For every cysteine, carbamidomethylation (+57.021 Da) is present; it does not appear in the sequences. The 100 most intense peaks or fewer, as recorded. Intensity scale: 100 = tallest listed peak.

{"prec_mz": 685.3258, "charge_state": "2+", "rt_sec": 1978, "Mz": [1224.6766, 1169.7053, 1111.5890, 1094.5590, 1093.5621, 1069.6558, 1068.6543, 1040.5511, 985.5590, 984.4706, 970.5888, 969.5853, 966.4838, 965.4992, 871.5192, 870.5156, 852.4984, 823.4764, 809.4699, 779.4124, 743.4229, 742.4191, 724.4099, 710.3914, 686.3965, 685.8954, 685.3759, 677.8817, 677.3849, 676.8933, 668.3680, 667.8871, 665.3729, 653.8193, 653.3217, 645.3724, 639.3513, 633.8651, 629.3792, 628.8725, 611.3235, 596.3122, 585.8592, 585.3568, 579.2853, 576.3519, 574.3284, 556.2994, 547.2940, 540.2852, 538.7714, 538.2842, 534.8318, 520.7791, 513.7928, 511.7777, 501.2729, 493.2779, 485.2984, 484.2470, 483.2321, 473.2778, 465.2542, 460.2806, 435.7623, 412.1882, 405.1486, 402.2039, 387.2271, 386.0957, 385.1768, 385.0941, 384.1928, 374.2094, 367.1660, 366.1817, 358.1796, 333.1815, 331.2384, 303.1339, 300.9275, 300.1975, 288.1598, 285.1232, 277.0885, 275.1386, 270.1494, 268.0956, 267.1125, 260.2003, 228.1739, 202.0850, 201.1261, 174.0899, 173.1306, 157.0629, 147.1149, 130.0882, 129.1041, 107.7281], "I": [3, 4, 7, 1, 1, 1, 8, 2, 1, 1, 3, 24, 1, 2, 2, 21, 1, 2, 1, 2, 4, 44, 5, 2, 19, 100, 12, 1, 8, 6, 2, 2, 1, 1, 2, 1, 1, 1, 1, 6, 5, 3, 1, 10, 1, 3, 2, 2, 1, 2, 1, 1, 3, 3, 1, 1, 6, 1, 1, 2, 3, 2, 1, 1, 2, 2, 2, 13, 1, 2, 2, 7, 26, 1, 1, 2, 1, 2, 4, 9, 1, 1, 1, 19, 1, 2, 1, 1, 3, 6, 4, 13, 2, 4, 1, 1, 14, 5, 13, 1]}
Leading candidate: M(ox)EQWNGFKGEK, 90%
PTMs: oxidation on M1 | Calculated mass: 1368.6132 Da | Precursor mass error: +17.4 ppm | Explained intensity: 9% | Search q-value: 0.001 | Source protein: Formate acetyltransferase (pflB, A0AAW8RFT6) | Location: 1-11 | Order taken from the database: M1-E2, G6-K8, G9-E10
What each peak is: y1 147.1149 | y3 333.1815 | y6 665.3729 | y7 779.4124 | y8 965.4992 | y9 1093.5621 | b2 277.0885 | b3 405.1486 | y1-18 129.1041 | y1-17 130.0882 | y9-18^2+ 538.2842 | y9-17^2+ 538.7714 | prec-64^2+ 653.3217 | prec-64^2+ isotope 653.8193 | y9 isotope 1094.5590

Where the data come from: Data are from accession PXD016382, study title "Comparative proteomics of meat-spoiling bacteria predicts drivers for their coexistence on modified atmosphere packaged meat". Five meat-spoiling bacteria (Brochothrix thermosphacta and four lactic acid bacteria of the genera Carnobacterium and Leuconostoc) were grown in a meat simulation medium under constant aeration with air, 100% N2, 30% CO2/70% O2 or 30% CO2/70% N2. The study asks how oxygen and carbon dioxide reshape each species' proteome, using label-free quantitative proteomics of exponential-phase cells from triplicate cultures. Proteins were subjected to digestion with trypsin. How were the spectra acquired? On Q Exactive HF-X, using HCD.